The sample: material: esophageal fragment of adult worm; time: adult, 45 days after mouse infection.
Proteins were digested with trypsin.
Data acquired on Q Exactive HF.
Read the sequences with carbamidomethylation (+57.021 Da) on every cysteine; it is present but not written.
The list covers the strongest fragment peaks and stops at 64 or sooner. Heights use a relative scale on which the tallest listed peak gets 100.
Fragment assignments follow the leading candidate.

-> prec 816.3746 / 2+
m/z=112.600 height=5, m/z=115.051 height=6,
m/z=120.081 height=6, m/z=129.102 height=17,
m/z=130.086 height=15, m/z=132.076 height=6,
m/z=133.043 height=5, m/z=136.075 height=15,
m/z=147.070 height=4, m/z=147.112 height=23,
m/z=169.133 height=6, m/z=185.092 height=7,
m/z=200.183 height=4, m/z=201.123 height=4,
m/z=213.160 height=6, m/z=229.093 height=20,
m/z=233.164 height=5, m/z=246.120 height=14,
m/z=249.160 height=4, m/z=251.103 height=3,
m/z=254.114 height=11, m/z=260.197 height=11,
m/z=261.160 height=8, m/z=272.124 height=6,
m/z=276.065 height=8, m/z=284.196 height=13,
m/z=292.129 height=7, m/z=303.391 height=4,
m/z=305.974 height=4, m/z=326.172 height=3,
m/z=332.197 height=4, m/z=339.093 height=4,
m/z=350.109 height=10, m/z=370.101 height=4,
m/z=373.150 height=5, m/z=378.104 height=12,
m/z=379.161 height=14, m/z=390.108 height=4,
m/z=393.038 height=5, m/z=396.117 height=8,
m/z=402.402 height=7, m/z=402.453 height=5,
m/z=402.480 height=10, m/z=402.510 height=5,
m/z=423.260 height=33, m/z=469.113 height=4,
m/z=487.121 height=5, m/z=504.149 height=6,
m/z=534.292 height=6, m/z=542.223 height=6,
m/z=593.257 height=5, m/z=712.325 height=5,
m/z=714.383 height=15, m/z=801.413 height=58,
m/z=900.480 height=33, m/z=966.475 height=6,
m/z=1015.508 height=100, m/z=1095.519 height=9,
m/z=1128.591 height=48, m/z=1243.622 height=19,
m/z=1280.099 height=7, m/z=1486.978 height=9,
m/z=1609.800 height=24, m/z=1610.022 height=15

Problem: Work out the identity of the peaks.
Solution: b2+ at 115.05, y1-H2O+ at 129.10, y1-NH3+ at 130.09, immonium C(cam) at 133.04, immonium Y at 136.08, y1+ at 147.11, b3+ at 229.09, internal-SY at 251.10, y2+ at 260.20, internal-CD at 276.07, internal-YQ at 292.13, internal-SYQ at 379.16, internal-NCD at 390.11, y3+ at 423.26, b5-NH3+ at 487.12, b5+ at 504.15, y4-NH3+ at 534.29, internal-SYQY at 542.22, y5+ at 714.38, y6+ at 801.41, y7+ at 900.48, y8+ at 1015.51, y9+ at 1128.59, y10+ at 1243.62

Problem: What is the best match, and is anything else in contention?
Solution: GGNCDIDVSYQYLK 99%

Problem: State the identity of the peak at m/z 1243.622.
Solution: The annotation at m/z 1243.622 is y10+, which stands for the last 10 residues (DIDVSYQYLK), charge 1+.

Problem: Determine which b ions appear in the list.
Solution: b2, b3 and b5.